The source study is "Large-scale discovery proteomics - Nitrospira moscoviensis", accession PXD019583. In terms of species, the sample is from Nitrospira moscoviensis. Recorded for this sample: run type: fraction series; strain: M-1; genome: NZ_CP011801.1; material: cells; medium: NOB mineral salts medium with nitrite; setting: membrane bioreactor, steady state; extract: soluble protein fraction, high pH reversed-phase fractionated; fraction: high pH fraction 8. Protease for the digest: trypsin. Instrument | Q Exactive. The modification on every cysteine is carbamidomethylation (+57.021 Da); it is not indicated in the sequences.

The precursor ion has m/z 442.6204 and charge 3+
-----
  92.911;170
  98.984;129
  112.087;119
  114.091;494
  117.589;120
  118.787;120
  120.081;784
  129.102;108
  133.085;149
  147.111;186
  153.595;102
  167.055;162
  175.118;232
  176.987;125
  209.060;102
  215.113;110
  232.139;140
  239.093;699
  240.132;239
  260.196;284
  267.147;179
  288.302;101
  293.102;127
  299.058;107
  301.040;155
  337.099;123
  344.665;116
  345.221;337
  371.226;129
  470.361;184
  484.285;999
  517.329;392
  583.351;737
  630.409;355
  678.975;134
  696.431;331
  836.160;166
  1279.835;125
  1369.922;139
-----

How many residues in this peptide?
12 residues.

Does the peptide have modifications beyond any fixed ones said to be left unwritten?
Modifications to report: none.

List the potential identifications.
RLVDVLLGTVIK, probability 0.99

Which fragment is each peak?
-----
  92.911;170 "?"
  98.984;129 "?"
  112.087;119 "Imm-R-NH3"
  114.091;494 "?"
  117.589;120 "?"
  118.787;120 "?"
  120.081;784 "?"
  129.102;108 "y1-H2O"
  133.085;149 "?"
  147.111;186 "y1"
  153.595;102 "?"
  167.055;162 "?"
  175.118;232 "?"
  176.987;125 "?"
  209.060;102 "?"
  215.113;110 "?"
  232.139;140 "?"
  239.093;699 "?"
  240.132;239 "?"
  260.196;284 "y2"
  267.147;179 "?"
  288.302;101 "?"
  293.102;127 "?"
  299.058;107 "?"
  301.040;155 "?"
  337.099;123 "?"
  344.665;116 "?"
  345.221;337 "?"
  371.226;129 "int LGTV"
  470.361;184 "?"
  484.285;999 "b4"
  517.329;392 "y5"
  583.351;737 "b5"
  630.409;355 "y6"
  678.975;134 "?"
  696.431;331 "b6"
  836.160;166 "?"
  1279.835;125 "?"
  1369.922;139 "?"
-----

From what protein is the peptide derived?
Pyrophosphate--fructose 6-phosphate 1-phosphotransferase (pfp, A0A0K2GGX4), residues 216 to 227.